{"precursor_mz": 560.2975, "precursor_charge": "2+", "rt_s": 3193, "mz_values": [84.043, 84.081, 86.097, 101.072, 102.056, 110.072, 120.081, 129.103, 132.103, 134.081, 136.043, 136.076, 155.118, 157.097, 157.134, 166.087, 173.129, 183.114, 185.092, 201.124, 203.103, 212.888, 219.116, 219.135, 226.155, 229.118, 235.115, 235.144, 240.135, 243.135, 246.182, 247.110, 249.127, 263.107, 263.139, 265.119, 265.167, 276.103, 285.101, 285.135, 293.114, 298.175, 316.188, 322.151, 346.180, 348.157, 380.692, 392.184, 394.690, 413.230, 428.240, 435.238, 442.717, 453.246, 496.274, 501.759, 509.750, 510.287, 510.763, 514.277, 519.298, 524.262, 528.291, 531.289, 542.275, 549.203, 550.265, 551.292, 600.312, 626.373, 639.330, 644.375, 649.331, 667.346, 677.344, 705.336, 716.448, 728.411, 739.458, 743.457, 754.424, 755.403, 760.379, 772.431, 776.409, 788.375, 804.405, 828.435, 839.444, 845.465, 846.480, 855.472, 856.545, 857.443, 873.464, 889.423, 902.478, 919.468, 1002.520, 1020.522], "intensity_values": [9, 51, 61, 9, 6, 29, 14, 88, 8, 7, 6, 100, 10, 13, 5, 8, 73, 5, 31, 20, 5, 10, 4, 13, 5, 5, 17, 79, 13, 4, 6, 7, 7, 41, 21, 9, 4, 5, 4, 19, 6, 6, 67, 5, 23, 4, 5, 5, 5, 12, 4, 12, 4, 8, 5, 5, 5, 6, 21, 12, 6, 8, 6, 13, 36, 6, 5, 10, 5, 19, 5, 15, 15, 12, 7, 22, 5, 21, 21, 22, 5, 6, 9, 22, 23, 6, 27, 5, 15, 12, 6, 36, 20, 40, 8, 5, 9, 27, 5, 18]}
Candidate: VYEKFHPSI
How sure: 99%
Mods: none | Molecular formula: C54H78N12O14 | Calculated mass: 1118.5760 Da | Error: +3.9 ppm | Intensity explained: 46% | Backbone bonds with an ion: 8 of 8 | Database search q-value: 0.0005 | From protein: Mitochondrial ubiquitin ligase activator of NFKB 1 (MUL1, Q969V5)
What each peak is: imm E-H2O at 84.04 | imm K-NH3 at 84.08 | imm L/I at 86.10 | imm E at 102.06 | imm H at 110.07 | imm F at 120.08 | y1 at 132.10 | imm Y at 136.08 | y2-H2O at 201.12 | y2 at 219.14 | a2 at 235.14 | b2 at 263.14 | y3-H2O at 298.18 | y3 at 316.19 | int. HPS at 322.15 | b3 at 392.18 | int. KFH at 413.23 | y4-H2O at 435.24 | b7-NH3++ at 442.72 | y4 at 453.25 | y8-H2O++ at 501.76 | int. KFHP at 510.29 | y8++ at 510.76 | int. EKFH at 542.28 | parent-H2O++ at 551.29 | y5 at 600.31 | b5-H2O at 649.33 | b5 at 667.35 | y6 at 728.41 | a6 at 776.41 | b6 at 804.41 | y7-H2O at 839.44 | y8 at 1020.52

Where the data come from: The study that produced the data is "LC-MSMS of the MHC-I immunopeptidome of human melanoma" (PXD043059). Organism: Homo sapiens. The sample: extract: MHC class I immunoprecipitated peptides. The spectra come from peptides that were not subjected to protease digestion. The instrument was orbitrap.